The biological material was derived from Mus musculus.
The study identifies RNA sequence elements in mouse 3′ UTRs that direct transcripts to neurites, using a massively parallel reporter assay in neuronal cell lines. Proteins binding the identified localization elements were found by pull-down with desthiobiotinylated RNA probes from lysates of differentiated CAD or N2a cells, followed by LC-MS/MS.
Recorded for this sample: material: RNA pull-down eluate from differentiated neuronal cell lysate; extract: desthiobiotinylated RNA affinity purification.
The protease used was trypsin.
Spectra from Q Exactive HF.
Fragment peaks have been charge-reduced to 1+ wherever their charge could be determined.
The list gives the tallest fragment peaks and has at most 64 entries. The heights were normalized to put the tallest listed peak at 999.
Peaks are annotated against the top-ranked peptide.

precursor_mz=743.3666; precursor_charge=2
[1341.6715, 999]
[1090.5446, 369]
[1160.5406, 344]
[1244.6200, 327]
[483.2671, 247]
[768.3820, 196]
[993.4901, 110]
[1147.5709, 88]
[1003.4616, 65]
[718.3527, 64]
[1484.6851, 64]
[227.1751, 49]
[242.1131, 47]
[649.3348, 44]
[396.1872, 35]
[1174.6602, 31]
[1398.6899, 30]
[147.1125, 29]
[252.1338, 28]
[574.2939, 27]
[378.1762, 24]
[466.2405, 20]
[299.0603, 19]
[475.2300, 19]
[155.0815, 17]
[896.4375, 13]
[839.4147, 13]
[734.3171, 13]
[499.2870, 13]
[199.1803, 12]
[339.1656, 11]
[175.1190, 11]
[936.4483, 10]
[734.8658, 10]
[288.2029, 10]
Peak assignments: 175.1190 -> y1; 483.2671 -> y5; 768.3820 -> y8; 839.4147 -> y9; 896.4375 -> y10; 993.4901 -> y11; 1090.5446 -> y12; 1147.5709 -> y13; 574.2939 -> y13^2; 1244.6200 -> y14; 1341.6715 -> y15; 1398.6899 -> y16; 242.1131 -> b3; 339.1656 -> b4; 396.1872 -> b5; 718.3527 -> b9; 1003.4616 -> b12; 466.2405 -> y5-NH3; 378.1762 -> b5-H2O; 475.2300 -> b6-H2O; 155.0815 -> internal-GP; 252.1338 -> internal-GPP
Best candidate: SGPPGPPGAPGMPPGGR
Match confidence: high, 99%
Modifications: none | Elemental formula: C64H100N20O19S | Monoisotopic mass: 1484.7194 Da | Explained intensity: 81% | Cleavages seen: 11 of 16 | Source protein: Far upstream element-binding protein 2 (Khsrp, Q3U0V1) | Residues: 396-412 | Precursor neutral mass: 1484.719 Da | Residues whose order the peaks leave open: P10-M12, P13-G16